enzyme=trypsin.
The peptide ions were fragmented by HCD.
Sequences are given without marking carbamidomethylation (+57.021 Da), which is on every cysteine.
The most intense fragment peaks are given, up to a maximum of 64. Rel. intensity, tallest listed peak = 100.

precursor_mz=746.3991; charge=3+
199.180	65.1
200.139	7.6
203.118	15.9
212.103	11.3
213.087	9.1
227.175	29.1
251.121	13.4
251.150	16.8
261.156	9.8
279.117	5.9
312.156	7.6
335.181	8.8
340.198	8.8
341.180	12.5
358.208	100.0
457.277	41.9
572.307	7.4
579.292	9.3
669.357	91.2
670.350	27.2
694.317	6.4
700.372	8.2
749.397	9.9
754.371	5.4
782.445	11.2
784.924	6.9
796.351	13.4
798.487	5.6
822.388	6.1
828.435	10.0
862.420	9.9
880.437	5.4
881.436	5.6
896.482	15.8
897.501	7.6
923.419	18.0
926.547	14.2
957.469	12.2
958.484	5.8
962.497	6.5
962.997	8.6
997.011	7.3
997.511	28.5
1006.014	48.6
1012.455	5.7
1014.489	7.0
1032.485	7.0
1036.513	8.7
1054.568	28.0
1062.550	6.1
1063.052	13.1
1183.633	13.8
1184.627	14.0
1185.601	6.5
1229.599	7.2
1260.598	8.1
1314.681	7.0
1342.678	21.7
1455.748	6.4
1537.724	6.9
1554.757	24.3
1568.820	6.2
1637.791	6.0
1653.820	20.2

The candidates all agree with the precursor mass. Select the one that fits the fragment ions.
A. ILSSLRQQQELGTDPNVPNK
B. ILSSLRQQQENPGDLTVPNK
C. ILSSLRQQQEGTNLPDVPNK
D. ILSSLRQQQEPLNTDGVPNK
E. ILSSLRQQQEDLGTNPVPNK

Option C, ILSSLRQQQEGTNLPDVPNK.

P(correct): 0.99
Fragment matches:
  199.180 a2
  212.103 internal-PN
  213.087 internal-PD
  227.175 b2
  261.156 y2
  312.156 internal-PDV
  335.181 y6²⁺
  340.198 y3-H2O
  341.180 y3-NH3
  358.208 y3
  457.277 y4
  572.307 y5
  669.357 y6
  782.445 y7
  784.924 b14²⁺
  798.487 b7
  896.482 y8
  926.547 b8
  962.497 y17²⁺
  962.997 y17²⁺+i
  997.011 y18-H2O²⁺
  997.511 y18-NH3²⁺
  1006.014 y18²⁺
  1054.568 y10
  1062.550 y19²⁺
  1063.052 y19²⁺+i
  1183.633 b10
  1184.627 b10+i
  1455.748 b13
  1568.820 b14